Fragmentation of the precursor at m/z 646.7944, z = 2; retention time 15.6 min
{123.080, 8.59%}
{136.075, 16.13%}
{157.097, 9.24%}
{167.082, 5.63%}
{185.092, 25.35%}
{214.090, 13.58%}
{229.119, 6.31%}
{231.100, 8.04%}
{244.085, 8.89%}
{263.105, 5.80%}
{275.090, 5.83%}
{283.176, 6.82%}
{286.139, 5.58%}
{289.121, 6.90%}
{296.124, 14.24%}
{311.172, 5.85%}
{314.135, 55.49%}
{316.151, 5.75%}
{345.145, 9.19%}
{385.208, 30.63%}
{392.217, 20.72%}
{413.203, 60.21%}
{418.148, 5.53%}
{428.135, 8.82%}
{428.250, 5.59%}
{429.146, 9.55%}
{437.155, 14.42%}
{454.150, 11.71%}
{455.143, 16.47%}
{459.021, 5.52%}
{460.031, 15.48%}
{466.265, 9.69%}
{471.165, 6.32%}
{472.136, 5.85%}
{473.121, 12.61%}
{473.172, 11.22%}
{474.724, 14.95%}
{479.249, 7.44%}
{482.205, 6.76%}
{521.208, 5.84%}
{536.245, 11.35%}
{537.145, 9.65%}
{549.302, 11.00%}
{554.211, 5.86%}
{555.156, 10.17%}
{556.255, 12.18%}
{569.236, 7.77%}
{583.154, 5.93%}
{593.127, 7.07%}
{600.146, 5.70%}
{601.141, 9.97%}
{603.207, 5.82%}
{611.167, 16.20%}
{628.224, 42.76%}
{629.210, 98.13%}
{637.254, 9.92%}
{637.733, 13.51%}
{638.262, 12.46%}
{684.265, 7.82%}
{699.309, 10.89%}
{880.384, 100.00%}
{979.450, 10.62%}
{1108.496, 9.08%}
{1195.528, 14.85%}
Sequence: PSEVPVDSHYY
ID confidence: 0.99
Molecular formula: C59H81N13O20
Share of listed intensity explained: 47%
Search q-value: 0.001
Precursor neutral mass: 1291.574 Da
What each peak is: [(136.075, "immonium Y"), (157.097, "a2"), (167.082, "b2-H2O"), (185.092, "b2"), (229.119, "internal EV"), (286.139, "a3"), (296.124, "b3-H2O"), (314.135, "b3"), (316.151, "internal SEV"), (345.145, "y2"), (385.208, "a4"), (413.203, "b4"), (474.724, "b9^2"), (482.205, "y3"), (536.245, "internal PVDSH"), (556.255, "b10^2"), (569.236, "y4"), (684.265, "y5"), (699.309, "internal PVDSHY"), (880.384, "y7"), (979.450, "y8"), (1108.496, "y9"), (1195.528, "y10")]

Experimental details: The analysed material came from Homo sapiens. Sample conditions: strain: A375; material: melanoma cells; genotype: wild type; extract: MHC class I immunopeptides (mild acid elution); method: Orbitrap Astral, data dependent acquisition. The analysis was done without digesting the sample with a protease. Method used for fragmentation: HCD.